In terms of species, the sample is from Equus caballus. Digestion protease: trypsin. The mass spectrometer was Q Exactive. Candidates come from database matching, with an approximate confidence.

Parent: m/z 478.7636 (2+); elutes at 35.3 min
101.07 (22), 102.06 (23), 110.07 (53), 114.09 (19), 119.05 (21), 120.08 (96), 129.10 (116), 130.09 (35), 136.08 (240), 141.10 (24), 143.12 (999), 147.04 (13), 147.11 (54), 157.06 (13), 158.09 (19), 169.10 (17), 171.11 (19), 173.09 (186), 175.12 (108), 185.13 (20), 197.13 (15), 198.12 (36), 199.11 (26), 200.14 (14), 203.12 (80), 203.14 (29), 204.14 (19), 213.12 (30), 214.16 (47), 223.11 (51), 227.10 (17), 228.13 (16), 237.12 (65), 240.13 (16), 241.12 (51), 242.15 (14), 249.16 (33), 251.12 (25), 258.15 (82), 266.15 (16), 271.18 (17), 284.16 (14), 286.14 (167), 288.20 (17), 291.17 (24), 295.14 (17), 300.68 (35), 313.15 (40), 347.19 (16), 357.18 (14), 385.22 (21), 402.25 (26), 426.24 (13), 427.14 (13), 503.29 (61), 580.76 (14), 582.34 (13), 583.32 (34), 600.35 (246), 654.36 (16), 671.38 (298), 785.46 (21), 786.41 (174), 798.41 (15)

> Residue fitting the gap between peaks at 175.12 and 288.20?
Gap: 113.08 | Match: leucine or isoleucine (L/I) | Residue mass: 113.08

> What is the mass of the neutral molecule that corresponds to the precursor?
Neutral mass: 955.513 Da; formula: (m/z − 1.00728) × 2.

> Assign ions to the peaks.
y1 +R = 175.12, y2 +I = 288.20, y5 +ASG = 503.29, y6 +P = 600.35, y6++ = 300.68, y7 +A = 671.38, b2 +TP = 199.11, b3 +S = 286.14, b4 +A = 357.18, y1-NH3 = 158.09, y2-NH3 = 271.18, y6-H2O = 582.34, y6-NH3 = 583.32, y7-NH3 = 654.36, a2 = 171.11, a3 = 258.15, int(APA) = 240.13, int(PASG) = 313.15, int(PASGI) = 426.24

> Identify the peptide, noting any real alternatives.
TPSAPASGIR, 0.99